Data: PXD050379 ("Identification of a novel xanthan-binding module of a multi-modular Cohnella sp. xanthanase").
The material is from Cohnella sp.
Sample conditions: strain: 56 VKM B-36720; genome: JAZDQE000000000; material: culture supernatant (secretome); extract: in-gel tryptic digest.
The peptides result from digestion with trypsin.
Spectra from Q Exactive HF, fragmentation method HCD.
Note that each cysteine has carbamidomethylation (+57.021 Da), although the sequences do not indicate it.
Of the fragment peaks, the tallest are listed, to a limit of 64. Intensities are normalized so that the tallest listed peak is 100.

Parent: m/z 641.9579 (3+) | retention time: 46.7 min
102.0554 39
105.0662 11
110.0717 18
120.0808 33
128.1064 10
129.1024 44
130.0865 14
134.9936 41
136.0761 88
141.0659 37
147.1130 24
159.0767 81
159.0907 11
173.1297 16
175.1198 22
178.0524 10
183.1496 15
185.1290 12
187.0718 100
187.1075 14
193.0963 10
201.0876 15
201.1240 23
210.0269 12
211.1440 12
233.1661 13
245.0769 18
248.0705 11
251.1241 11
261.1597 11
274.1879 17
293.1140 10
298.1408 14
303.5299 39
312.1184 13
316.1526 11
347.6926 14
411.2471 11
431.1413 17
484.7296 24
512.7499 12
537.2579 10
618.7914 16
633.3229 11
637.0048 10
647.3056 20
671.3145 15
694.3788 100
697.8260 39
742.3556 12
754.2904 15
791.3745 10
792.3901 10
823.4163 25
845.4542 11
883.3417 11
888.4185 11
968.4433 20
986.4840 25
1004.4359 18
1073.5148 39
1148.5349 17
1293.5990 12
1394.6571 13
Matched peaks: 175.1198 (y1); 274.1879 (y2); 411.2471 (y3); 694.3788 (y5); 347.6926 (y5(2+)); 823.4163 (y6); 986.4840 (y7); 1073.5148 (y8); 537.2579 (y8(2+)); 618.7914 (y9(2+)); 1293.5990 (y10); 647.3056 (y10(2+)); 1394.6571 (y11); 697.8260 (y11(2+)); 187.0718 (b2); 431.1413 (b4); 159.0767 (a2); 173.1297 (int. VT-CO); 201.1240 (int. VT); 245.0769 (int. ED); 293.1140 (int. YE); 298.1408 (int. DVT-H2O); 316.1526 (int. DVT); 102.0554 (immonium E); 110.0717 (immonium H); 136.0761 (immonium Y); 159.0907 (immonium W)
Peptide: GEEDVTGYSYEPWHVR, confident, 99%
Formula: C86H118N22O29
Calculated mass: 1922.8435 Da
Precursor mass error: +4.3 ppm
Backbone bonds with an ion: 12 of 15
Observed mass: 1922.852 Da
Residues the ladder does not order: G1-E2, E3-D4, P12-W13